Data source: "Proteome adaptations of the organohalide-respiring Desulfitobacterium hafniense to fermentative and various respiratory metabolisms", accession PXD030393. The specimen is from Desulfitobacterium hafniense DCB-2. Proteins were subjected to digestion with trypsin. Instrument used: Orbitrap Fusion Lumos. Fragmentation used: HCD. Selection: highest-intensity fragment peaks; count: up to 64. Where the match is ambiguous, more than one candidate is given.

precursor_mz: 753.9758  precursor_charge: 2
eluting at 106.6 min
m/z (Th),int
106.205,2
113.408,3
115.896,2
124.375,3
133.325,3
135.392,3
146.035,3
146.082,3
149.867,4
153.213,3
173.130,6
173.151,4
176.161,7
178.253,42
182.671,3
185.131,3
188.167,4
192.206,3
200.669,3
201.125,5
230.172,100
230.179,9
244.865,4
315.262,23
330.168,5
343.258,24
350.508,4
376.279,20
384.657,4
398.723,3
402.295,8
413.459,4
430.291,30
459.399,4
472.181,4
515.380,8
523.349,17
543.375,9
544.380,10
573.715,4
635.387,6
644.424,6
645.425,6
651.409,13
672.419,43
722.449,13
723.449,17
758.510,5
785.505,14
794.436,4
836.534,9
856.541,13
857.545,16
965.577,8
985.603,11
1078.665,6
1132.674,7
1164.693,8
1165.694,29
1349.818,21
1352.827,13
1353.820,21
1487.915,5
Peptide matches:
1) [+229.1629]-LSLEIAQFK[+229.1629] - 0.99
Chemical formula: C65[13C]8H121N13[15N]2O18
Explained intensity: 51%
Bond coverage: 8 of 8
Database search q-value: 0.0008
Species: Desulfitobacterium hafniense
Fragment annotation: 230.172 [tag ion] | 315.262 [a_1] | 330.168 [int. SLE] | 343.258 [b_1] | 376.279 [y_1] | 402.295 [a_2] | 430.291 [b_2] | 515.380 [a_3] | 523.349 [y_2] | 543.375 [b_3] | 644.424 [a_4] | 651.409 [y_3] | 672.419 [b_4] | 722.449 [y_4] | 785.505 [b_5] | 856.541 [b_6] | 1164.693 [y_8]